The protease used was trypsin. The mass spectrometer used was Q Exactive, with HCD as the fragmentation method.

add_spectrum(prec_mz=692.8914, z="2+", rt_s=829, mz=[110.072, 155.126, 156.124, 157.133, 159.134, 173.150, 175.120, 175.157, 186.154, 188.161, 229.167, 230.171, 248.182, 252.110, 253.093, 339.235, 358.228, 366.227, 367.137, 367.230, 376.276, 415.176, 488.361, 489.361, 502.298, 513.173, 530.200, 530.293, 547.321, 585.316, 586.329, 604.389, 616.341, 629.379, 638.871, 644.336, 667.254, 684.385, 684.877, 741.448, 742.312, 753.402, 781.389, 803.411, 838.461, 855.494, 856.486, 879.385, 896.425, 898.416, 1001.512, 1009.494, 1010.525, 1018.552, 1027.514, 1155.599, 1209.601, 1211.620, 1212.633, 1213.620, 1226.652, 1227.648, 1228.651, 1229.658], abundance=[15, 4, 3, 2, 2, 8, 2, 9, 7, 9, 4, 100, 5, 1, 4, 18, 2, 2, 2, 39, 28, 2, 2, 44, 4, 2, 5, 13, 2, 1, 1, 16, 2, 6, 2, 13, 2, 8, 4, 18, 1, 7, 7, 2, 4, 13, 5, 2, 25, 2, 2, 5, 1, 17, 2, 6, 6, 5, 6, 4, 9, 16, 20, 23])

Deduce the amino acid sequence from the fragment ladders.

Precursor at m/z 692.8914 and 2+, hence neutral mass 1383.768 Da.

y series, C-terminal end first, starting from the mass of water plus a proton (19.018):
y1 376.276: +357.258 = K(+229.16)
y2 489.361: +113.085 = L/I
y3 604.389: +115.028 = D
y4 741.448: +137.059 = H
y5 855.494: +114.046 = N
y6 1018.552: +163.058 = Y
Whole peptide (MH+) minus the last y ion: 366.22 = H with the terminal +229.16

Here is the b series, read from the N-terminus and starting from a proton (1.007):
b1 367.230: +366.223 = H with the terminal +229.16
b2 530.293: +163.063 = Y
b3 644.336: +114.043 = N
b4 781.389: +137.053 = H
b5 896.425: +115.036 = D
From the final b ion to the whole peptide (MH+ minus water): 470.34 = possibly K(+229.16) + L/I

Answer: the peptide is [TMT6plex]-HYNHDLK[TMT6plex], with calculated mass 1383.766 Da. Caveat: nothing in these steps tells L from I.

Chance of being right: 99%
Peaks accounted for: {"tag ion": 230.171, "y2": 489.361, "b1": 367.230, "y1": 376.276, "b5": 896.425, "y4": 741.448, "a1": 339.235, "y6": 1018.552, "y3": 604.389, "immonium H": 110.072, "y5": 855.494, "b2": 530.293, "b3": 644.336, "prec-NH3++": 684.385, "a4": 753.402, "b4": 781.389, "YNHD internal": 530.200, "a2": 502.298, "HD internal": 253.093, "y5-NH3": 838.461, "NHD internal": 367.137, "a3": 616.341, "YNH internal": 415.176, "NH internal": 252.110}